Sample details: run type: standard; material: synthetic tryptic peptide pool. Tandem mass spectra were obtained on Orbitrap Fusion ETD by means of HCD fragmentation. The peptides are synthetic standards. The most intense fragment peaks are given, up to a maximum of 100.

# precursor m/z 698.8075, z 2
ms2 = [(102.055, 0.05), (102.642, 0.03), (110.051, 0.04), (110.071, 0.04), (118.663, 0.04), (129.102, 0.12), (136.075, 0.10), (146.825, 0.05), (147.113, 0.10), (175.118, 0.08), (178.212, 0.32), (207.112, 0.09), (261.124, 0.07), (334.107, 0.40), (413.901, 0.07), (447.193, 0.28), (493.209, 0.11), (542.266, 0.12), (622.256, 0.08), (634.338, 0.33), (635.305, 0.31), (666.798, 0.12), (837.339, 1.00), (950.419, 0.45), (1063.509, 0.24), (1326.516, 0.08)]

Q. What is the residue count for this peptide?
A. The peptide has 12 residues.

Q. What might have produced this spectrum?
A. ADM[+15.9949]LISQEGC[+57.0215]EK - 0.99

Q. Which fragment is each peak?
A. 837.339 y7, 950.419 y8, 334.107 b3, 447.193 b4, 1063.509 y9, 542.266 b5-H2O, 129.102 y1-H2O, 493.209 y4, 147.113 y1, 622.256 y5, 261.124 internal-M[+15.9949]L, 102.055 Imm-E

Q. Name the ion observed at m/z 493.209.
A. The signal at m/z 493.209 is annotated y4: the last 4 residues (GCEK), charge 1+.

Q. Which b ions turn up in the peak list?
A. b3 and b4.